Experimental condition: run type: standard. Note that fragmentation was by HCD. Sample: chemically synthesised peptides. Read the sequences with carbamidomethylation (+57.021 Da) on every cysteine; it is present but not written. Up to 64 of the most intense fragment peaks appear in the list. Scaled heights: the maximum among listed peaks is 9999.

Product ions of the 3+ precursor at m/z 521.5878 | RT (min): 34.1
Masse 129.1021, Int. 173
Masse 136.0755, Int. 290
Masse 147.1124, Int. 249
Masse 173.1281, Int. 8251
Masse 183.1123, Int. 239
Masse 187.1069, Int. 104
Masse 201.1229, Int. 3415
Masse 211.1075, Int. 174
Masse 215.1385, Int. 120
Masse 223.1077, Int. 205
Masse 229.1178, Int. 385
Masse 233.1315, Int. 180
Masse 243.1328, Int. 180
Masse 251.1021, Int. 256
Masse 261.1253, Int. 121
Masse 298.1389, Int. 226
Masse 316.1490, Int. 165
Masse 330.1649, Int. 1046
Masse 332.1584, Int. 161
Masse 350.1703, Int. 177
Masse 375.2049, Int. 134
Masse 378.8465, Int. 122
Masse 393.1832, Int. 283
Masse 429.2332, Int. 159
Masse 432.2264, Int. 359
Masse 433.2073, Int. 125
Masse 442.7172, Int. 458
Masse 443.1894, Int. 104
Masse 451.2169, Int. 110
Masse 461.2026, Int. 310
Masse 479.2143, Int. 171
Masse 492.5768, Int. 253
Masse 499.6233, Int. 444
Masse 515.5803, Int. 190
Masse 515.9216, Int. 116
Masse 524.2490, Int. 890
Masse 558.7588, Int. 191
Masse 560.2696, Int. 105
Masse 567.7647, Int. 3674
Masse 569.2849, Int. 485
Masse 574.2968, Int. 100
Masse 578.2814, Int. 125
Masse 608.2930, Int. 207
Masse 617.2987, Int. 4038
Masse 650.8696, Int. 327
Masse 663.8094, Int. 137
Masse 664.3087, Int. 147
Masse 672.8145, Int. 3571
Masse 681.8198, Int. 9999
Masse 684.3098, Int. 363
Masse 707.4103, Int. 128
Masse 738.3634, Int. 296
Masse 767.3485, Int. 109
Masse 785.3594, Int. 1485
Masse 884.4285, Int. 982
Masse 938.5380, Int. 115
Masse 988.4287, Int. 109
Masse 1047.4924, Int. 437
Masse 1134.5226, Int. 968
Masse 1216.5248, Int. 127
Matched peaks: 147.1124 is y1 +K, 375.2049 is y3 +PM, 432.2264 is y4 +G, 569.2849 is y5 +H, 684.3098 is y6 +D, 785.3594 is y7 +T, 393.1832 is y7(2+), 884.4285 is y8 +V, 442.7172 is y8(2+), 1047.4924 is y9 +Y, 524.2490 is y9(2+), 1134.5226 is y10 +S, 567.7647 is y10(2+), 617.2987 is y11(2+) +V, 681.8198 is y12(2+) +E, 738.3634 is y13(2+) +L, 492.5768 is y13(3+), 201.1229 is b2 +SL, 330.1649 is b3 +E, 429.2332 is b4 +V, 129.1021 is y1-H2O, 261.1253 is y2-NH3, 767.3485 is y7-H2O, 558.7588 is y10-H2O(2+), 608.2930 is y11-H2O(2+), 672.8145 is y12-H2O(2+), 183.1123 is b2-H2O, 173.1281 is a2, 515.5803 is prec-H2O(3+), 187.1069 is internal-VS, 211.1075 is internal-EV-H2O, 215.1385 is internal-LE-CO, 223.1077 is internal-SY-CO, 229.1178 is internal-EV, 243.1328 is internal-LE, 251.1021 is internal-SY, 298.1389 is internal-EVS-H2O, 316.1490 is internal-EVS, 332.1584 is internal-VSY-H2O, 350.1703 is internal-VSY, 451.2169 is internal-SYVT, 479.2143 is internal-EVSY, 136.0755 is Y immonium
Hits:
1. SLEVSYVTDHGPMK (confidence 0.99)
Molecular formula: C68H107N17O23S
Calculated mass: 1561.7446 Da
Bonds covered: 12 of 13